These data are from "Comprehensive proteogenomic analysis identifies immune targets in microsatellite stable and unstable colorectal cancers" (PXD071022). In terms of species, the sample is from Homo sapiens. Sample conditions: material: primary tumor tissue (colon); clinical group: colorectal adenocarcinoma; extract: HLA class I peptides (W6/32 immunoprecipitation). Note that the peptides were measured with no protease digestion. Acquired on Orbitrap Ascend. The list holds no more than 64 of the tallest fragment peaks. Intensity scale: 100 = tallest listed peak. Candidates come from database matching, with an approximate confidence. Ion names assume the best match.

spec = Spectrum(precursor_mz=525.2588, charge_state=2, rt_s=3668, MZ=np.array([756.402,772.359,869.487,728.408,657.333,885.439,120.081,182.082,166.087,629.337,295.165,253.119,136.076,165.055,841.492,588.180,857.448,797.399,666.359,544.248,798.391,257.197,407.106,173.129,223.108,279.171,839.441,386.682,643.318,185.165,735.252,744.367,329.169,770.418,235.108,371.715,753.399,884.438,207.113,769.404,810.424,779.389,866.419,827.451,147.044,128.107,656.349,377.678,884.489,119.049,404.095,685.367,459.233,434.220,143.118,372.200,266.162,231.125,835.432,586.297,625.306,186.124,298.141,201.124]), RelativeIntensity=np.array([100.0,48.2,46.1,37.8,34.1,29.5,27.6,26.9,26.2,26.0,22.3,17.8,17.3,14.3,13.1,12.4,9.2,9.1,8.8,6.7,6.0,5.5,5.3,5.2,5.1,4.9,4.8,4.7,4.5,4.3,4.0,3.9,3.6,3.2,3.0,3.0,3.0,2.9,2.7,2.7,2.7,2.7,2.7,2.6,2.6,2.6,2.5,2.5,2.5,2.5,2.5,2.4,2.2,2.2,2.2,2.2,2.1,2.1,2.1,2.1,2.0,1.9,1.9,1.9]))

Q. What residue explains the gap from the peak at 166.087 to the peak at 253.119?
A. Difference 87.032, in line with serine (S) (residue mass 87.032).

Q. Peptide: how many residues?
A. The peptide has 9 residues.

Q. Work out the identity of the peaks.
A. 120.081 (Imm-F), 166.087 (y(1)), 235.108 (y(2)-H2O), 253.119 (y(2)), 266.162 (b(2)), 666.359 (b(6)), 769.404 (a(7)), 779.389 (b(7)-H2O), 797.399 (b(7)), 866.419 (b(8)-H2O), 884.438 (b(8))

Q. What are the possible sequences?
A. KHAESIMSF, 0.95

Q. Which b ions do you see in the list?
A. b2, b6, b7 and b8.